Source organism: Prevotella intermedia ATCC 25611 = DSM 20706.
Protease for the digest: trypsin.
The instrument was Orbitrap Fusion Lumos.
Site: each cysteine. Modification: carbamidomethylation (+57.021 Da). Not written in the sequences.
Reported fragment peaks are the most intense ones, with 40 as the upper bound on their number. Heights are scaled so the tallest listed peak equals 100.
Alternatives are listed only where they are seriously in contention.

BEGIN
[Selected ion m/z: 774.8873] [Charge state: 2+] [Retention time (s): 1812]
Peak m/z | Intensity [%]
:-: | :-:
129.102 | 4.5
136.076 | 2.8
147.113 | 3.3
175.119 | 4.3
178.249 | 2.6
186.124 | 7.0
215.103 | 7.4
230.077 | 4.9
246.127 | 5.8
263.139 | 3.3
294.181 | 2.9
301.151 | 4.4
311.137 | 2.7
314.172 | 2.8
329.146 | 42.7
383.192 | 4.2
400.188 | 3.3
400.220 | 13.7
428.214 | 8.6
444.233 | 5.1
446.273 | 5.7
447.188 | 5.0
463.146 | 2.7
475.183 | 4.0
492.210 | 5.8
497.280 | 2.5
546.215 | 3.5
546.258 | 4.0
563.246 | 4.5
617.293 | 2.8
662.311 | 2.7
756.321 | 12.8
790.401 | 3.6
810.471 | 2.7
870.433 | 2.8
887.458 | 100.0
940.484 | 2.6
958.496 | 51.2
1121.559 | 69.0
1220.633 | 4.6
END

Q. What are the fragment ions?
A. 136.076 Imm-Y; 175.119 y1; 215.103 b2; 230.077 int(DN); 263.139 int(VY); 301.151 a3; 311.137 b3-H2O; 329.146 b3; 400.220 a4; 428.214 b4; 444.233 y8++; 446.273 y4; 492.210 int(DNVY); 662.311 b6; 790.401 y7; 870.433 y8-NH3; 887.458 y8; 940.484 y9-H2O; 958.496 y9; 1121.559 y10; 1220.633 y11

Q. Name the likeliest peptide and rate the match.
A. VDNVYAPQSEASLR (0.99)

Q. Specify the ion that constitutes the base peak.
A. Assignment for m/z 887.458: y8, i.e. the last 8 residues (PQSEASLR), charge 1+.

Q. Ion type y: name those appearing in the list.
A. y1, y4, y7, y8, y9, y10 and y11.

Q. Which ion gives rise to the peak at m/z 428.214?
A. Ion b4 is the peak at m/z 428.214: the first 4 residues (VDNV), charge 1+.

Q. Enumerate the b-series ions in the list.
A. b2, b3, b4 and b6.